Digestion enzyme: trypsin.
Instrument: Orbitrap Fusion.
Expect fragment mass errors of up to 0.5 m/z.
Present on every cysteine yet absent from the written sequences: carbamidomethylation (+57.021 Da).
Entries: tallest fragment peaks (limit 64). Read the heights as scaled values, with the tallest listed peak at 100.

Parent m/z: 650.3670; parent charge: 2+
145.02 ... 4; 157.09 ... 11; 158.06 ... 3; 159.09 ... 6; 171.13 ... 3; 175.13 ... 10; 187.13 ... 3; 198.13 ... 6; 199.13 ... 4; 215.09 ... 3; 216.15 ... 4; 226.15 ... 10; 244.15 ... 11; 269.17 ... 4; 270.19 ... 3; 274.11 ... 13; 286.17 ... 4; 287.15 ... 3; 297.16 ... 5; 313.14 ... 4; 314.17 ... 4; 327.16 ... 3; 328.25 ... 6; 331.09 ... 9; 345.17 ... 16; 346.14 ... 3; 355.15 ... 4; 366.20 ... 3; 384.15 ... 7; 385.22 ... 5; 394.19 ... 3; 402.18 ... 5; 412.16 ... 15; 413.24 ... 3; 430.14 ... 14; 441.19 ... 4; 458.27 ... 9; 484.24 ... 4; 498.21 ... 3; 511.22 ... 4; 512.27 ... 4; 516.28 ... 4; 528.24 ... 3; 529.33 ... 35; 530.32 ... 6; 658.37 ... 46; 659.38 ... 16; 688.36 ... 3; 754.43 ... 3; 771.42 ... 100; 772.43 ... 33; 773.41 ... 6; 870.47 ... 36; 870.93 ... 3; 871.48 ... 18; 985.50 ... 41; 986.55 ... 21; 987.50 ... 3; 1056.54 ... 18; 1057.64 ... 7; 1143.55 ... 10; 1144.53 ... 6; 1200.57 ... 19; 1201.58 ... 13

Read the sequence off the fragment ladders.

Converting the precursor at m/z 650.3670 (2+) to neutral mass gives 1298.719 Da.

y ions, from the C-terminus, starting at water plus a proton (19.018):
y1 175.13: +156.11 = R
y3 345.17: +170.04 = perhaps A + V, or G + L/I (order unknown)
y4 458.27: +113.10 = L/I
y5 529.33: +71.06 = A
y6 658.37: +129.04 = E
y7 771.42: +113.05 = L/I
y8 870.47: +99.05 = V
y9 985.50: +115.03 = D
y10 1056.54: +71.04 = A
y11 1143.55: +87.01 = S
y12 1200.57: +57.02 = G
Taking the last y ion from MH+ leaves 99.16 = V

b ladder from the N-terminus, baseline proton = 1.007:
b? 157.09: +156.08 = perhaps R, or G + V (order unknown)
b? 244.15: +87.06 = S
b? 430.14: +185.99 = perhaps W, or A + D, or E + G, or S + V (order unknown)

These steps get as far as VGSADVLEAL<170.04>R, leaving the gaps open. L is written for L/I.

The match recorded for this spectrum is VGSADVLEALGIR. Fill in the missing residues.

170.04: GI, 170.106 by calculation
Whole peptide: calculated 1298.719 Da, measured 1298.719.

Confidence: 99%
Identified fragments: 157.09 -> b(2) | 175.13 -> y(1) | 216.15 -> a(3) | 226.15 -> b(3)-H2O | 244.15 -> b(3) | 297.16 -> b(4)-H2O | 327.16 -> y(3)-H2O | 328.25 -> y(3)-NH3 | 345.17 -> y(3) | 402.18 -> a(5) | 412.16 -> b(5)-H2O | 413.24 -> b(5)-H2O 13C | 430.14 -> b(5) | 441.19 -> y(4)-NH3 | 458.27 -> y(4) | 529.33 -> y(5) | 530.32 -> y(5) 13C | 658.37 -> y(6) | 659.38 -> y(6) 13C | 754.43 -> y(7)-NH3 | 771.42 -> y(7) | 772.43 -> y(7) 13C | 870.47 -> y(8) | 985.50 -> y(9) | 986.55 -> y(9) 13C | 1056.54 -> y(10) | 1057.64 -> y(10) 13C | 1143.55 -> y(11) | 1144.53 -> y(11) 13C | 1200.57 -> y(12) | 1201.58 -> y(12) 13C